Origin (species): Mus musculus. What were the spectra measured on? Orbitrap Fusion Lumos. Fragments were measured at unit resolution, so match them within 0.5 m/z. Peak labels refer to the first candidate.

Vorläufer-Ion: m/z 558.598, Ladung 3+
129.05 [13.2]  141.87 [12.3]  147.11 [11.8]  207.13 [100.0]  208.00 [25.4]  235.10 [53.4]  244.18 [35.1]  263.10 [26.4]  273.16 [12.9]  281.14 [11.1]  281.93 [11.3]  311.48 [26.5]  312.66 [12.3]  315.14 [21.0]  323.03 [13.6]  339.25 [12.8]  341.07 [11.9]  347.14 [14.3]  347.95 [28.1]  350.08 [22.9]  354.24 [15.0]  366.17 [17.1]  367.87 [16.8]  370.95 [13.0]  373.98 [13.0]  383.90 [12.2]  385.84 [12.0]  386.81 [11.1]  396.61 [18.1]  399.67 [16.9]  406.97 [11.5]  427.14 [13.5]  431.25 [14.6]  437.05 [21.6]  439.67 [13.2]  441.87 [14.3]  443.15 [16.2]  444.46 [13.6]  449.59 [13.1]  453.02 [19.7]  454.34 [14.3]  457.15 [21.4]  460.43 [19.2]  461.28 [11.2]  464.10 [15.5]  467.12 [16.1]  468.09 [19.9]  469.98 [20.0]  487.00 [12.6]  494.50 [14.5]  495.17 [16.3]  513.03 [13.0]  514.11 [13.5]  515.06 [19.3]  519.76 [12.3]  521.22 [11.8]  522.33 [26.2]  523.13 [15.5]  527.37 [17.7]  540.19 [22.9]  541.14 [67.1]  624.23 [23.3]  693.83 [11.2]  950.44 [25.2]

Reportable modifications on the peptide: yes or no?
Yes, the peptide carries phosphorylation on S9.

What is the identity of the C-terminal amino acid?
That is lysine (K).

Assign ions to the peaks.
a2	207.13
b2	235.10
y2	244.18
b3	350.08
y3	315.14
y5	527.37
y1-H2O	129.05
b7++	385.84
y1	147.11

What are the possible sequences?
SFDFEGSLS(ph)PVIAPK (firm)

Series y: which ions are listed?
y1, y2, y3 and y5.

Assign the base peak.
At m/z 207.13 the ion is a2, which denotes the first 2 residues (SF), charge 1+, minus CO.